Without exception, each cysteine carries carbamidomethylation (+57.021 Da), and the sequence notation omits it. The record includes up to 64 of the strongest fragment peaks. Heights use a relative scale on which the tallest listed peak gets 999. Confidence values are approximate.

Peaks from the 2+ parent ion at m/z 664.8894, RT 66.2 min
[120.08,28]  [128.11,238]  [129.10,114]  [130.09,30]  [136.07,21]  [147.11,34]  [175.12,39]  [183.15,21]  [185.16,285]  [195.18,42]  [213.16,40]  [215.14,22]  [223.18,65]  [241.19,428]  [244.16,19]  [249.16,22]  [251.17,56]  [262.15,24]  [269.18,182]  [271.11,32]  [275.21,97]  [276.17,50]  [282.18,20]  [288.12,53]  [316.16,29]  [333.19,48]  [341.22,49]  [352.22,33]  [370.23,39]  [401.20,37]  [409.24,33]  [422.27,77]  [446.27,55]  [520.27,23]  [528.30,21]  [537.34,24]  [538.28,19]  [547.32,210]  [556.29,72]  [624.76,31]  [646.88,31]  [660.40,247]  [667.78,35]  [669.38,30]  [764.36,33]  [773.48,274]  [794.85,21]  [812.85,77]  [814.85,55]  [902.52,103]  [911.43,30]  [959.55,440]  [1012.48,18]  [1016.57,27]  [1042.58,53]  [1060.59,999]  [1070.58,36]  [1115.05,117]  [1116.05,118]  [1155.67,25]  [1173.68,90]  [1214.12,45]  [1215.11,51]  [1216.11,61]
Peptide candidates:
1. [Acetyl]-LLTGELLTLASR	0.75
2. another sequence or form	0.25
Observed mass: 1327.764 Da
Ions assigned:
m/z 128.11: a1
m/z 175.12: y1
m/z 215.14: LT internal
m/z 241.19: a2
m/z 251.17: b2-H2O
m/z 262.15: y2
m/z 269.18: b2
m/z 288.12: TGE internal
m/z 316.16: y3-NH3
m/z 333.19: y3
m/z 352.22: b3-H2O
m/z 370.23: b3
m/z 401.20: LTGE internal
m/z 409.24: b4-H2O
m/z 446.27: y4
m/z 528.30: a5
m/z 538.28: b5-H2O
m/z 547.32: y5
m/z 556.29: b5
m/z 660.40: y6
m/z 669.38: b6
m/z 773.48: y7
m/z 902.52: y8
m/z 959.55: y9
m/z 1042.58: y10-H2O
m/z 1060.59: y10
m/z 1155.67: y11-H2O
m/z 1173.68: y11

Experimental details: The protease used was trypsin. Mass spectrometer: Orbitrap Fusion Lumos. Fragmentation method: HCD.